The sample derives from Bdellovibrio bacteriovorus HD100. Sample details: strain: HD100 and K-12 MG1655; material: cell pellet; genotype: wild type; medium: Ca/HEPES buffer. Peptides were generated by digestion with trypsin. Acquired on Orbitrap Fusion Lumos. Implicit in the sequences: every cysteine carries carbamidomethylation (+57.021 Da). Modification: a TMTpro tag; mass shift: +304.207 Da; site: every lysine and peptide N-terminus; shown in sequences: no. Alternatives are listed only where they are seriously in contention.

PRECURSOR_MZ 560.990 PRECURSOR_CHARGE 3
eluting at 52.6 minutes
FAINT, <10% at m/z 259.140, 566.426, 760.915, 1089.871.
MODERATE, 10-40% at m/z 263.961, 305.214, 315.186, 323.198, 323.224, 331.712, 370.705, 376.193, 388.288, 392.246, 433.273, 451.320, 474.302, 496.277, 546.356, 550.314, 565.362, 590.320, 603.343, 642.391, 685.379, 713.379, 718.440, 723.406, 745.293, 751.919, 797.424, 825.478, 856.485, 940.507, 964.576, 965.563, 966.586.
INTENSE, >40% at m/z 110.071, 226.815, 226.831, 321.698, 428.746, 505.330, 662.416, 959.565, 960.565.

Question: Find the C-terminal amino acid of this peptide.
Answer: Lysine (K)

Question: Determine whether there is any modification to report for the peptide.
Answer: No reportable modification.

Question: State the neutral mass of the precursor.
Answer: Multiplying (m/z − 1.00728) by 3 gives a neutral mass of 1679.948 Da.

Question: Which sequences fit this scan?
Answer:
  SLHVDYPNK	0.99

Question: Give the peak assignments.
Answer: immonium H 110.07 | tag ion 305.21 | b3++ 321.70 | y3-NH3++ 323.20 | y3++ 331.71 | b1 392.25 | b5++ 428.75 | y1 451.32 | b2 505.33 | y2 565.36 | b3 642.39 | y3 662.42 | y4 825.48 | b5 856.49 | y5 940.51